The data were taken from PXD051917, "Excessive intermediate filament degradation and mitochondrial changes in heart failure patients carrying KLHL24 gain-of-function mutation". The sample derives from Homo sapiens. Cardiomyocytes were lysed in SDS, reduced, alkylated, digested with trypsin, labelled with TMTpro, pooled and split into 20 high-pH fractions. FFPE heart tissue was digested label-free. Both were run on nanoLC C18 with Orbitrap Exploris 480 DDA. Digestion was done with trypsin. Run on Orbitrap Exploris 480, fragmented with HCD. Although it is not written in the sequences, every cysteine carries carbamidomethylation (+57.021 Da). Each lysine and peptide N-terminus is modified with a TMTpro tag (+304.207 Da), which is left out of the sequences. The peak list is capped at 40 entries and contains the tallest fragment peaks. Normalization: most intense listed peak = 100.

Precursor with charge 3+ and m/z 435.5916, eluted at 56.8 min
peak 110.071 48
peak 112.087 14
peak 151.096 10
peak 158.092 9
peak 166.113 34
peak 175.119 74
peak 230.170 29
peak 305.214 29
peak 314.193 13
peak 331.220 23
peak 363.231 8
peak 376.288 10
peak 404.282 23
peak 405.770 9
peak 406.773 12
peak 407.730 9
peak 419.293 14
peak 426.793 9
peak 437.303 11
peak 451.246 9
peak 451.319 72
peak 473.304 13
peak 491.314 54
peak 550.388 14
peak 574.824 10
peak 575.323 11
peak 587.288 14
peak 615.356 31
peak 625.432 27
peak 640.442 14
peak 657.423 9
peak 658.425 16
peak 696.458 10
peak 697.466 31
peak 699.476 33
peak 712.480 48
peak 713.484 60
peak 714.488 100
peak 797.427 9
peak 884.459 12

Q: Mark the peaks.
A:
| m/z | ion |
|---|---|
| 112.087 | immonium R-17 |
| 158.092 | y1-17 |
| 166.113 | y2^2+ |
| 175.119 | y1 |
| 305.214 | intact tag |
| 314.193 | y2-17 |
| 331.220 | y2 |
| 376.288 | a1 |
| 404.282 | b1 |
| 407.730 | y7^2+ |
| 451.246 | y8^2+ |
| 473.304 | b2-18 |
| 491.314 | b2 |
| 587.288 | y5-17 |
| 797.427 | y7-17 |
| 884.459 | y8-17 |

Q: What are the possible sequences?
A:
1) VSPLASDRR: 0.99

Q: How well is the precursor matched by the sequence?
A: Expected m/z 435.5917; deviation -0.2 ppm.

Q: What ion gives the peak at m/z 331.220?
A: m/z 331.220, ion y2, the last 2 residues (RR), charge 1+.

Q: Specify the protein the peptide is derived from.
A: RelA-associated inhibitor (PPP1R13L, Q8WUF5), residues 315 to 323.